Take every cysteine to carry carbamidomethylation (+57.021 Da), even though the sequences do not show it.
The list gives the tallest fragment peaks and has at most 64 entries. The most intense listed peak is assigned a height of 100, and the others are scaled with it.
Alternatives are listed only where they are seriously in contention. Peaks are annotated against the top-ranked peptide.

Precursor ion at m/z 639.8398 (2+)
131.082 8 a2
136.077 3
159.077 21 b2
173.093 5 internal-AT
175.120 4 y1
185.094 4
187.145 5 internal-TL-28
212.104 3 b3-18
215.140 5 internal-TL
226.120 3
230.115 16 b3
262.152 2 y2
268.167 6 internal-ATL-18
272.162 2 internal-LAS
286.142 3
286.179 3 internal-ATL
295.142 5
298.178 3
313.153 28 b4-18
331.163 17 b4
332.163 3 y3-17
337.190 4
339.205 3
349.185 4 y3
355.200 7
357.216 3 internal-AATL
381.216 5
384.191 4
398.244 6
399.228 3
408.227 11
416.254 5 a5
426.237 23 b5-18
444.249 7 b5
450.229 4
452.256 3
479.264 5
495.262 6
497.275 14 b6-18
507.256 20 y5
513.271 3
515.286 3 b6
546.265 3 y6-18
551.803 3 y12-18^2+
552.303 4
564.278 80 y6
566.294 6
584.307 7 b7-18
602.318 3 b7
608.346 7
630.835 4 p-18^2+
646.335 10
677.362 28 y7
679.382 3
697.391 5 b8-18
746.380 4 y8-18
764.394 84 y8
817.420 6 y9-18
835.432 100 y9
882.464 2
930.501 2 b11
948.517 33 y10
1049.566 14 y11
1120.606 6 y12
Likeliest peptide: SAATLASLGGTSSR 0.99
Calculated mass: 1277.6575 Da
Error: +5.9 ppm
Matched intensity: 84%
Backbone bonds with an ion: 11 of 13
Protein match: Leucine-rich repeat flightless-interacting protein 1 (LRRFIP1, Q32MZ4)
Residues: 104-117
Protein's organism: Homo sapiens

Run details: The sample was sourced from Homo sapiens. Fragmentation mode: HCD.